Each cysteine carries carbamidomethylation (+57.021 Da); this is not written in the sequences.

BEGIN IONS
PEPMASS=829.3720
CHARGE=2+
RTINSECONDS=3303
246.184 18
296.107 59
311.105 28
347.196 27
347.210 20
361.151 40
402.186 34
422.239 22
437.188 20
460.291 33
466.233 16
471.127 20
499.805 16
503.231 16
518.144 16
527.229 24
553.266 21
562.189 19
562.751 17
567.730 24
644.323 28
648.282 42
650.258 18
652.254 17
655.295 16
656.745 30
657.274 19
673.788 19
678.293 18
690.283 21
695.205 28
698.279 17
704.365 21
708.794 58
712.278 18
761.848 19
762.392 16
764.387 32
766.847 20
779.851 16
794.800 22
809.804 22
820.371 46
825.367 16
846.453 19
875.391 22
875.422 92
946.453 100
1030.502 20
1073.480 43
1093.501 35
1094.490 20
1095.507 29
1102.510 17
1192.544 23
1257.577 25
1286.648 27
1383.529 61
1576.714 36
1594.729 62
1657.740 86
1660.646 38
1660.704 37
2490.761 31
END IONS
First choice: AGLCYM[Oxidation]ANGDEIATR
Probability correct: 99%
Lower-ranked matches: none close
PTMs: oxidation on M6
Calculated monoisotopic mass: 1656.7236 Da
Mass error: +3.5 ppm
Intensity explained: 32%
Bonds covered: 8 of 14
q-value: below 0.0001
Precursor neutral mass: 1656.729 Da
Annotated peaks:
m/z 347.210: y3
m/z 402.186: b4
m/z 437.188: int(LCY)
m/z 460.291: y4
m/z 648.282: b6-CH4SO
m/z 704.365: y6
m/z 708.794: y12++
m/z 712.278: b6
m/z 820.371: precursor-H2O++
m/z 875.422: y8
m/z 946.453: y9
m/z 1093.501: y10
m/z 1657.740: precursor

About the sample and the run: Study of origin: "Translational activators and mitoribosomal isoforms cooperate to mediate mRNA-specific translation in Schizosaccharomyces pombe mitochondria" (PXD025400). The sample analysed here came from Schizosaccharomyces pombe 927. Cleavage enzyme: trypsin. What were the spectra measured on? timsTOF Pro.